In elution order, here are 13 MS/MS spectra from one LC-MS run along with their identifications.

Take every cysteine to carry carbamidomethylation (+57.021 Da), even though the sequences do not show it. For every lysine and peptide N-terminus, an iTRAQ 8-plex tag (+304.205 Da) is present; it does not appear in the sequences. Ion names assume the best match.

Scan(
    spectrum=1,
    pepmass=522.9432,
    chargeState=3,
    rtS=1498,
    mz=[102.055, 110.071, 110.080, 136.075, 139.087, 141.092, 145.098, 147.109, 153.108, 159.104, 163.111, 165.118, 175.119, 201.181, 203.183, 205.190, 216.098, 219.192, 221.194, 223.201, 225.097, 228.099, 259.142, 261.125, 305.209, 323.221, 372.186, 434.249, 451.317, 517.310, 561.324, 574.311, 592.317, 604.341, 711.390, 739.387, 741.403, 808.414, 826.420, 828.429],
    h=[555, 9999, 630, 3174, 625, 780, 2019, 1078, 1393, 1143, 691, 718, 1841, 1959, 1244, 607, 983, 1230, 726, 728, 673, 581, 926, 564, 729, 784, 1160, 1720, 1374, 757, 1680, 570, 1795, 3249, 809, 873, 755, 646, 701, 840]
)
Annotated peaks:
m/z 102.055: immonium E
m/z 110.071: immonium H
m/z 175.119: y1
m/z 216.098: int SQ
m/z 225.097: int SH
m/z 259.142: y2-NH3
m/z 305.209: whole tag
m/z 434.249: b1
m/z 517.310: y4
m/z 574.311: b3-H2O
m/z 592.317: b3
m/z 604.341: y5
m/z 711.390: a4
m/z 739.387: b4
m/z 741.403: y6
m/z 808.414: b5-H2O
m/z 826.420: b5
m/z 828.429: y7
Best candidate: ETGFSHSQITR
Probability correct: 99%

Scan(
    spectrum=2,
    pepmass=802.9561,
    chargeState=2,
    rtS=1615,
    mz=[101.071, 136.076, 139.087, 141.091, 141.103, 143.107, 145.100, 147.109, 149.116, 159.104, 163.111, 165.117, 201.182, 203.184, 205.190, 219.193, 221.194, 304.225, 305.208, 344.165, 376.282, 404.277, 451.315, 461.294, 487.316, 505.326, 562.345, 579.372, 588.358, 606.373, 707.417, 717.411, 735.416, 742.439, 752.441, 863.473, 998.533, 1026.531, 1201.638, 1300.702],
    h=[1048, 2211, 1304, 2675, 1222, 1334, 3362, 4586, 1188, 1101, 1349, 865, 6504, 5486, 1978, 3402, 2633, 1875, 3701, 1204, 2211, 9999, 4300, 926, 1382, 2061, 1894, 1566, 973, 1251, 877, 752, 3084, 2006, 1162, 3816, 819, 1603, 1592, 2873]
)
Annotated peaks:
m/z 101.071: immonium Q
m/z 136.076: immonium Y
m/z 376.282: a1
m/z 404.277: b1
m/z 451.315: y1
m/z 487.316: b2-H2O
m/z 505.326: b2
m/z 562.345: y2-NH3
m/z 579.372: y2
m/z 588.358: b3-H2O
m/z 606.373: b3
m/z 707.417: a4
m/z 717.411: b4-H2O
m/z 735.416: b4
m/z 742.439: y3
m/z 863.473: b5
m/z 1026.531: b6
m/z 1201.638: y7
Best candidate: VTTEQYQK
Probability correct: 99%

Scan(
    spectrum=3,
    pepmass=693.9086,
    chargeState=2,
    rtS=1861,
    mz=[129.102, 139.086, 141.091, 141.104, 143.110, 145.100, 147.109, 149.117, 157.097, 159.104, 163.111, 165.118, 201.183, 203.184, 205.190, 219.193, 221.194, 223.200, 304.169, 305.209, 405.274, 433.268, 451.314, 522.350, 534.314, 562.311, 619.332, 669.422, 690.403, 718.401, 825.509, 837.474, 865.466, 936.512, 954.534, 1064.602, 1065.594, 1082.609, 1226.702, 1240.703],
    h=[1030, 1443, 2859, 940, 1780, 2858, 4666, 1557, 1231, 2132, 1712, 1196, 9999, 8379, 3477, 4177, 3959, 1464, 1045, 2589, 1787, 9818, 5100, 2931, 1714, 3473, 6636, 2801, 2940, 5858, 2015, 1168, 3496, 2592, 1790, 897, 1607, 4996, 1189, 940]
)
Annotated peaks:
m/z 305.209: whole tag
m/z 405.274: a1
m/z 433.268: b1
m/z 451.314: y1
m/z 522.350: y2
m/z 534.314: a2
m/z 562.311: b2
m/z 619.332: b3
m/z 669.422: y3
m/z 690.403: a4
m/z 718.401: b4
m/z 825.509: y5
m/z 837.474: a5
m/z 865.466: b5
m/z 936.512: b6
Best candidate: QEGVFAK
Probability correct: 99%

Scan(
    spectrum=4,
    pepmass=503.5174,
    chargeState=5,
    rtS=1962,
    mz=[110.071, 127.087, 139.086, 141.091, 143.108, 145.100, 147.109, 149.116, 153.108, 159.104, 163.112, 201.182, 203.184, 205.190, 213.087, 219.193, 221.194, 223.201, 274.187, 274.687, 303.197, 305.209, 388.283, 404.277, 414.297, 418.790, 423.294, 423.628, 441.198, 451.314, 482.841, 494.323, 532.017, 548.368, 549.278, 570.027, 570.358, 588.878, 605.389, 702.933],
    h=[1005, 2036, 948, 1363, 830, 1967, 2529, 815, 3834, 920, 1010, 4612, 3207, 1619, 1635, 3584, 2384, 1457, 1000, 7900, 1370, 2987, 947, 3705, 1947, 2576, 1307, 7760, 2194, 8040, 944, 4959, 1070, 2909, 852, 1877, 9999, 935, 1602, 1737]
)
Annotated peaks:
m/z 213.087: int PD
m/z 274.687: y2++
m/z 303.197: y3++
m/z 305.209: whole tag
m/z 404.277: b1
m/z 418.790: b2++
m/z 423.628: b3+++
m/z 441.198: int PDLD
m/z 451.314: y1
m/z 494.323: b5+++
m/z 532.017: b6+++
m/z 548.368: y2
m/z 570.358: b7+++
m/z 605.389: y3
Best candidate: VKKPDLDVTGPK
Probability correct: 99%

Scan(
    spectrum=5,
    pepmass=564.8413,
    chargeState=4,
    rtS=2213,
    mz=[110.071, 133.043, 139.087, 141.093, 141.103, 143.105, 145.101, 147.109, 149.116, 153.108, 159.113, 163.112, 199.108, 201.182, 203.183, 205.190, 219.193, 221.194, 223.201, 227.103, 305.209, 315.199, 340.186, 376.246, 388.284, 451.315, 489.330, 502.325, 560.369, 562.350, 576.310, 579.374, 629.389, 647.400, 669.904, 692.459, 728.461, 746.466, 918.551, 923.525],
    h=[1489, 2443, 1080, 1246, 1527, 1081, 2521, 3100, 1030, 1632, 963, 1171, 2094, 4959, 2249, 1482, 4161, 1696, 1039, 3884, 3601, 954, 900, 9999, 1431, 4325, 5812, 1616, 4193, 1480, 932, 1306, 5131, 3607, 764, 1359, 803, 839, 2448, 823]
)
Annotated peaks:
m/z 133.043: immonium C(cam)
m/z 199.108: int PE-CO
m/z 227.103: int PE
m/z 305.209: whole tag
m/z 340.186: int PEL
m/z 376.246: b1
m/z 451.315: y1
m/z 489.330: b2
m/z 560.369: b3
m/z 562.350: y2-NH3
m/z 579.374: y2
m/z 629.389: b4-H2O
m/z 647.400: b4
m/z 669.904: b7++
m/z 692.459: y3
m/z 728.461: b5-H2O
m/z 746.466: b5
m/z 918.551: y5
Best candidate: ALASVCKPELQK
Probability correct: 99%

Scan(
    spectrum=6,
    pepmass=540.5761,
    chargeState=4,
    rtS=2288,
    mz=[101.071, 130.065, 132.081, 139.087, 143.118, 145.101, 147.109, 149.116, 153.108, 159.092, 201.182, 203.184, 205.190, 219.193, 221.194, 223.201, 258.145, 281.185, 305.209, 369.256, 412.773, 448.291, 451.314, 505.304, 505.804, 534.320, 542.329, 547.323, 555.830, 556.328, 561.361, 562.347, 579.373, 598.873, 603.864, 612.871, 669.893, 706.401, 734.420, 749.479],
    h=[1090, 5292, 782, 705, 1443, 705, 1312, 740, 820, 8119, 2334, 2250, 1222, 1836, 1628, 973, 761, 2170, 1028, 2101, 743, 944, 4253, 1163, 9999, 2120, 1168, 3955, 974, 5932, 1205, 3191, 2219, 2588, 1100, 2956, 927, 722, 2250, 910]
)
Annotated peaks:
m/z 101.071: immonium Q
m/z 159.092: immonium W
m/z 305.209: whole tag
m/z 369.256: b1++
m/z 412.773: b2++
m/z 448.291: b3++
m/z 451.314: y1
m/z 505.804: b4++
m/z 547.323: b5-H2O++
m/z 556.328: b5++
m/z 561.361: y2-H2O
m/z 562.347: y2-NH3
m/z 579.373: y2
m/z 603.864: b6-H2O++
m/z 612.871: b6++
m/z 734.420: b8++
m/z 749.479: y4
Best candidate: KSADTLWGIQK
Probability correct: 99%

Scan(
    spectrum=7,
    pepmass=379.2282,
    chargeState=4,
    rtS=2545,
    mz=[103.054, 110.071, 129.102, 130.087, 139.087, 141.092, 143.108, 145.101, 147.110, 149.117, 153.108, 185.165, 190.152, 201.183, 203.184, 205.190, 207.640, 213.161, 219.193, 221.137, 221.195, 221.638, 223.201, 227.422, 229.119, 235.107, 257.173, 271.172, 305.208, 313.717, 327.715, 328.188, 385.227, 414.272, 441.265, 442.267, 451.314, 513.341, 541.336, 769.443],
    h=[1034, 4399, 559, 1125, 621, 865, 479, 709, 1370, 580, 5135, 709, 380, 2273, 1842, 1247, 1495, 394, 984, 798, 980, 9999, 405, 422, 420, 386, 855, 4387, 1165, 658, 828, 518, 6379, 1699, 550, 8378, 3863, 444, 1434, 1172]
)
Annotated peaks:
m/z 110.071: immonium H
m/z 221.638: b1++
m/z 271.172: b2++
m/z 305.208: whole tag
m/z 327.715: b3++
m/z 385.227: b4++
m/z 414.272: a1
m/z 442.267: b1
m/z 451.314: y1
m/z 513.341: a2
m/z 541.336: b2
m/z 769.443: b4
Best candidate: HVIDFFK
Probability correct: 95%

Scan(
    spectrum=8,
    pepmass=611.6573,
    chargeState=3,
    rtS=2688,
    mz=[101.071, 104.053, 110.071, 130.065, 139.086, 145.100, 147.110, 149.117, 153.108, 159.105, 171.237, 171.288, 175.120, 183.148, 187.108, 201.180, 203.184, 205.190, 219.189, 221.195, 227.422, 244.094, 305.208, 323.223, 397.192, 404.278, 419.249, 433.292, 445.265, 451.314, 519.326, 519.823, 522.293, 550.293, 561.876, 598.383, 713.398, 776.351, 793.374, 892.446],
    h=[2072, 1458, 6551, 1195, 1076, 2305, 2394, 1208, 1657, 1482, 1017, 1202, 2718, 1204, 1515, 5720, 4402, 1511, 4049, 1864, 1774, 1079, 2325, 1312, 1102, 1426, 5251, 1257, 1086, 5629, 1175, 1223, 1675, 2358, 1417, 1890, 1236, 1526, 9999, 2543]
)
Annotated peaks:
m/z 101.071: immonium Q
m/z 104.053: immonium M
m/z 305.208: whole tag
m/z 419.249: b1
m/z 451.314: y1
m/z 522.293: a2
m/z 550.293: b2
m/z 598.383: y2
m/z 776.351: b4-NH3
m/z 793.374: b4
m/z 892.446: b5
Best candidate: NMQDVVEDFK
Probability correct: 99%

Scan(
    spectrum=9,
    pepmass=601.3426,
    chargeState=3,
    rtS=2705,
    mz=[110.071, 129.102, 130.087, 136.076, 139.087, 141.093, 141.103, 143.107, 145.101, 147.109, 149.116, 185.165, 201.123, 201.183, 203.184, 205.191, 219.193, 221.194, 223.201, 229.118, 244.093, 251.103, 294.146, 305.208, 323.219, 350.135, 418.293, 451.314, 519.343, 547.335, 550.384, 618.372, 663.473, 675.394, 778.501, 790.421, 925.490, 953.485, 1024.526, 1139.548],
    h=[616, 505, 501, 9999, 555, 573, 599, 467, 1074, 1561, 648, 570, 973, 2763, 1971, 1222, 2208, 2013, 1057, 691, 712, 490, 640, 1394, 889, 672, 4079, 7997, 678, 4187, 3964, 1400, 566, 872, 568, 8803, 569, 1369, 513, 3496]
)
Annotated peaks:
m/z 136.076: immonium Y
m/z 201.123: int DL-CO
m/z 229.118: int DL
m/z 244.093: int AGD
m/z 305.208: whole tag
m/z 350.135: int DYA
m/z 418.293: b1
m/z 451.314: y1
m/z 519.343: a2
m/z 547.335: b2
m/z 550.384: y2
m/z 618.372: b3
m/z 663.473: y3
m/z 675.394: b4
m/z 778.501: y4
m/z 790.421: b5
m/z 925.490: a6
m/z 953.485: b6
m/z 1024.526: b7
m/z 1139.548: b8
Best candidate: LEAGDYADLVK
Probability correct: 99%

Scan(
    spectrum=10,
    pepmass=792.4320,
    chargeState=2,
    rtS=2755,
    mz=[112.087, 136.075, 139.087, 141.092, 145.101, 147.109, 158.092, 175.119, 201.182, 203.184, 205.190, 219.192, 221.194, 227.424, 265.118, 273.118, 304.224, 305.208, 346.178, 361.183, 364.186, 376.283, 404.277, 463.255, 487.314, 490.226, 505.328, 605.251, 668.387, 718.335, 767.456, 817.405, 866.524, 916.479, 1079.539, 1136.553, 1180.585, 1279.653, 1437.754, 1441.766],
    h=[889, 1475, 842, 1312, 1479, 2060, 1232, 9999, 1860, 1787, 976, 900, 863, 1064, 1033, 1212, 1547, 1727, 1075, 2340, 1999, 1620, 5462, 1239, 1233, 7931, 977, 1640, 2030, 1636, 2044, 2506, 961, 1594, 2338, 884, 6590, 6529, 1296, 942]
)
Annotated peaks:
m/z 112.087: immonium R-NH3
m/z 136.075: immonium Y
m/z 158.092: y1-NH3
m/z 175.119: y1
m/z 265.118: int TY
m/z 273.118: y2-NH3
m/z 346.178: int TYV-H2O
m/z 361.183: y3
m/z 364.186: int TYV
m/z 376.283: a1
m/z 404.277: b1
m/z 463.255: int TYVV
m/z 487.314: b2-H2O
m/z 490.226: y4
m/z 505.328: b2
m/z 605.251: y5
m/z 668.387: b3
m/z 718.335: y6
m/z 767.456: b4
m/z 817.405: y7
m/z 866.524: b5
m/z 916.479: y8
m/z 1079.539: y9
m/z 1180.585: y10
Best candidate: VTYVVLDEADR
Probability correct: 99%

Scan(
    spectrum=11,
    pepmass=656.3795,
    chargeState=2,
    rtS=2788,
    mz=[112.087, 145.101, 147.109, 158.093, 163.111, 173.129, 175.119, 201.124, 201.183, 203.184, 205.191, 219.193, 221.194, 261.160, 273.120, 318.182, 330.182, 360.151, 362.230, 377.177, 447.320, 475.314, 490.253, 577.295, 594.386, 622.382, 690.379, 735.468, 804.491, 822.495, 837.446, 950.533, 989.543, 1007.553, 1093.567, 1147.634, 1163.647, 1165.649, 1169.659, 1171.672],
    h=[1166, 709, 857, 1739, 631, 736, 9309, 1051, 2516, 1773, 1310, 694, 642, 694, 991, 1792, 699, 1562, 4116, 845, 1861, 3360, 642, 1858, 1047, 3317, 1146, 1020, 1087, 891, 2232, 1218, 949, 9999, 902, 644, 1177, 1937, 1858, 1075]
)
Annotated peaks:
m/z 112.087: immonium R-NH3
m/z 158.093: y1-NH3
m/z 173.129: int IS-CO
m/z 175.119: y1
m/z 201.124: int IS
m/z 261.160: int LF
m/z 273.120: y2-NH3
m/z 360.151: y3-NH3
m/z 362.230: b1
m/z 377.177: y3
m/z 447.320: a2
m/z 475.314: b2
m/z 490.253: y4
m/z 577.295: y5
m/z 594.386: a3
m/z 622.382: b3
m/z 690.379: y6
m/z 735.468: b4
m/z 804.491: b5-H2O
m/z 822.495: b5
m/z 837.446: y7
m/z 950.533: y8
Best candidate: GLFISISDR
Probability correct: 99%

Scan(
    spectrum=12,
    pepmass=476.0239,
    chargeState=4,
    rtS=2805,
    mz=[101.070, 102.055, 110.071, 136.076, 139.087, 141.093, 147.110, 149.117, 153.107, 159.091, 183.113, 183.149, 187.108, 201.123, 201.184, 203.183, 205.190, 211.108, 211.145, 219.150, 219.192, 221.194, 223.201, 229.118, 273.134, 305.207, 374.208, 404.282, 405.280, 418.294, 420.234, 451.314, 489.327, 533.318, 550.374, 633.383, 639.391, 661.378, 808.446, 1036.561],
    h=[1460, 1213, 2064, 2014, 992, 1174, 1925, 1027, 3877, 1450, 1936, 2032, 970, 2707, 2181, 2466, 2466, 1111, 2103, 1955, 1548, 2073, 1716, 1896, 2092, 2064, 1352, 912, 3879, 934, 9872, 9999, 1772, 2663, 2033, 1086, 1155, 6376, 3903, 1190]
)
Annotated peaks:
m/z 101.070: immonium Q
m/z 102.055: immonium E
m/z 420.234: b1
m/z 451.314: y1
m/z 533.318: b2
m/z 550.374: y2
m/z 633.383: a3
m/z 661.378: b3
m/z 808.446: b4
m/z 1036.561: b6
Best candidate: DLQFVEVTDVK
Probability correct: 99%

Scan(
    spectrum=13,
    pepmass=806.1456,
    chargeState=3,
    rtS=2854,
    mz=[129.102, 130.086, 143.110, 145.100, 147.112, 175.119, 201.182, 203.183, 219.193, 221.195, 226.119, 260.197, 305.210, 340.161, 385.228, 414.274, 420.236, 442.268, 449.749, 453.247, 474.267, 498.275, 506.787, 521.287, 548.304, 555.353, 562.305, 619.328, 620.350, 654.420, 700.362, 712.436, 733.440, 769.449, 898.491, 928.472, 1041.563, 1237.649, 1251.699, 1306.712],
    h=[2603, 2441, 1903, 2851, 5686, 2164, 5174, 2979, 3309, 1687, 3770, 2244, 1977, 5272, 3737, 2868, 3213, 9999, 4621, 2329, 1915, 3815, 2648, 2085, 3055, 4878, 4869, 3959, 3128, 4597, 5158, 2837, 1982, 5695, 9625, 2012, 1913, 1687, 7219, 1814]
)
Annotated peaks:
m/z 175.119: y1
m/z 305.210: whole tag
m/z 420.236: b1
m/z 474.267: y4
m/z 521.287: b2
m/z 620.350: b3
m/z 700.362: y6
m/z 733.440: b4
m/z 928.472: y8
m/z 1041.563: y9
m/z 1251.699: y11
Best candidate: DTVIKPLLVEPEGIER
Probability correct: 99%

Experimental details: The sample derives from Capra hircus. The sample: strain: Anhui white goat; material: ovary; itraq mix: prepubertal and pubertal ovaries. Protease for the digest: trypsin. The mass spectrometer used for acquisition was Q Exactive HF.